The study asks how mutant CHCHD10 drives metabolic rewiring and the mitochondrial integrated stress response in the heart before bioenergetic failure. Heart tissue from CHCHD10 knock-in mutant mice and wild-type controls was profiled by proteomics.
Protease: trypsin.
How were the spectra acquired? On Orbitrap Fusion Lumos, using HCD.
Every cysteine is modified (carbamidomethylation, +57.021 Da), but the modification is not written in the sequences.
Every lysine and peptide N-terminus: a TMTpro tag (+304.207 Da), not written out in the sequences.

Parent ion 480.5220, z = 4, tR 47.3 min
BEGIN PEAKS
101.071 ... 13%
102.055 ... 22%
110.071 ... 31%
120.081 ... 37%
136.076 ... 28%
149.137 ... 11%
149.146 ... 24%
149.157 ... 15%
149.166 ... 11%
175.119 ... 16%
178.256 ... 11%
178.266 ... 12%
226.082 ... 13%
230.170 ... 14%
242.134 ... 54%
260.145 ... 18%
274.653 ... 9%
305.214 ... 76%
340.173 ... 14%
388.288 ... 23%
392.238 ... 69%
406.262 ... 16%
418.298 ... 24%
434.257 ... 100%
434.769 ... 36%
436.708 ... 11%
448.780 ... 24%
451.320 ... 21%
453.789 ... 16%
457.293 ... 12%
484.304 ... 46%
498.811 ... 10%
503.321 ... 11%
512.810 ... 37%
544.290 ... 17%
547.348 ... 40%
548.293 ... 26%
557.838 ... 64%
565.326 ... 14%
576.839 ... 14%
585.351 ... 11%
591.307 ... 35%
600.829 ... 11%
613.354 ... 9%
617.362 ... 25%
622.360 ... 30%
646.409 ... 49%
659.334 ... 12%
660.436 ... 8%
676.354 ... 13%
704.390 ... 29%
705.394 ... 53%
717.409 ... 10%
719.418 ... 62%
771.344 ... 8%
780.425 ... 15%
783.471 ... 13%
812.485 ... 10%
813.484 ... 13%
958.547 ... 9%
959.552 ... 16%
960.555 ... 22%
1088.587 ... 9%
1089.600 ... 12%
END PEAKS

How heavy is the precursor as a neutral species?
A neutral mass of 1918.059 Da follows from (m/z − 1.00728) × 4.

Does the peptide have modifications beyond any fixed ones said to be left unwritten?
None.

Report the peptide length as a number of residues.
A total of 10 residues.

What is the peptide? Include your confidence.
ENQEFVNFRK
Est. probability: 99%

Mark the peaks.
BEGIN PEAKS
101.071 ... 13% imm Q
102.055 ... 22% imm E
110.071 ... 31% ?
120.081 ... 37% imm F
136.076 ... 28% ?
149.137 ... 11% ?
149.146 ... 24% ?
149.157 ... 15% ?
149.166 ... 11% ?
175.119 ... 16% ?
178.256 ... 11% ?
178.266 ... 12% ?
226.082 ... 13% ?
230.170 ... 14% ?
242.134 ... 54% ?
260.145 ... 18% ?
274.653 ... 9% ?
305.214 ... 76% tag ion
340.173 ... 14% ?
388.288 ... 23% ?
392.238 ... 69% ?
406.262 ... 16% a1
418.298 ... 24% ?
434.257 ... 100% b1
434.769 ... 36% y4 2+
436.708 ... 11% ?
448.780 ... 24% ?
451.320 ... 21% y1
453.789 ... 16% ?
457.293 ... 12% ?
484.304 ... 46% y5 2+
498.811 ... 10% ?
503.321 ... 11% ?
512.810 ... 37% ?
544.290 ... 17% ?
547.348 ... 40% ?
548.293 ... 26% ?
557.838 ... 64% y6 2+
565.326 ... 14% ?
576.839 ... 14% ?
585.351 ... 11% ?
591.307 ... 35% ?
600.829 ... 11% ?
613.354 ... 9% y7-H2O 2+
617.362 ... 25% ?
622.360 ... 30% y7 2+
646.409 ... 49% ?
659.334 ... 12% b3-NH3
660.436 ... 8% ?
676.354 ... 13% b3
704.390 ... 29% ?
705.394 ... 53% ?
717.409 ... 10% ?
719.418 ... 62% ?
771.344 ... 8% ?
780.425 ... 15% ?
783.471 ... 13% ?
812.485 ... 10% ?
813.484 ... 13% ?
958.547 ... 9% ?
959.552 ... 16% ?
960.555 ... 22% ?
1088.587 ... 9% ?
1089.600 ... 12% ?
END PEAKS

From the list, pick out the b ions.
b1 and b3.

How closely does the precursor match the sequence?
That is an error of +1.6 ppm, since the calculated m/z is 480.5212.

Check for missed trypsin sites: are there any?
The count is 1, after R9.